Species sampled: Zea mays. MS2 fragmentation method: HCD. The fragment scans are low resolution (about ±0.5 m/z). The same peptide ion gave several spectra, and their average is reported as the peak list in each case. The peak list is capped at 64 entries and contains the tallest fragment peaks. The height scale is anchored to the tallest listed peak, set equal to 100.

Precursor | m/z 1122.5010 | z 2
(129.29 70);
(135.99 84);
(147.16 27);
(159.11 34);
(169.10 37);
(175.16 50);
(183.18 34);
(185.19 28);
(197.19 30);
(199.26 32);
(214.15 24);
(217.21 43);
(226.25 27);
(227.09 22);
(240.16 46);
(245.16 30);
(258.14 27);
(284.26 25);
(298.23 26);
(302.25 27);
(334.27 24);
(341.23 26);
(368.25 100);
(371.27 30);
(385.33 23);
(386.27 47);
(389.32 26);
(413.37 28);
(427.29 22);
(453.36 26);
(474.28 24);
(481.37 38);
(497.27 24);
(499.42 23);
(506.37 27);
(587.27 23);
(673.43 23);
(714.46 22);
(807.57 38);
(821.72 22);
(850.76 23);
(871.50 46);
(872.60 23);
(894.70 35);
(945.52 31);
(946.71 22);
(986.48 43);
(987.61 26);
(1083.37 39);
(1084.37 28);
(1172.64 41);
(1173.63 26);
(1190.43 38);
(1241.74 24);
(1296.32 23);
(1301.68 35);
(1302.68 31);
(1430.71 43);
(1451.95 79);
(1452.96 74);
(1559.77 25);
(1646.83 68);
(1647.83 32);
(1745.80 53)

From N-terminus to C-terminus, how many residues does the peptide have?
Residue count: 18.

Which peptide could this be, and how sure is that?
EQQIVSEEEWDSFMSMLR, probability 99%

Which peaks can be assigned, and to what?
y1 175.16
y4 506.37
y7 871.50
y8 986.48
y9 1172.64
y10 1301.68
y11 1430.71
y12 1559.77
y13 1646.83
y14 1745.80
b2 258.14
b3 386.27
b4 499.42
b2-H2O 240.16
b3-H2O 368.25
b4-H2O 481.37
Imm-W 159.11
y7 iso1 872.60
y8 iso1 987.61
y9 iso1 1173.63
y10 iso1 1302.68
y13 iso1 1647.83

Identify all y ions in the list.
y1, y4, y7, y8, y9, y10, y11, y12, y13 and y14.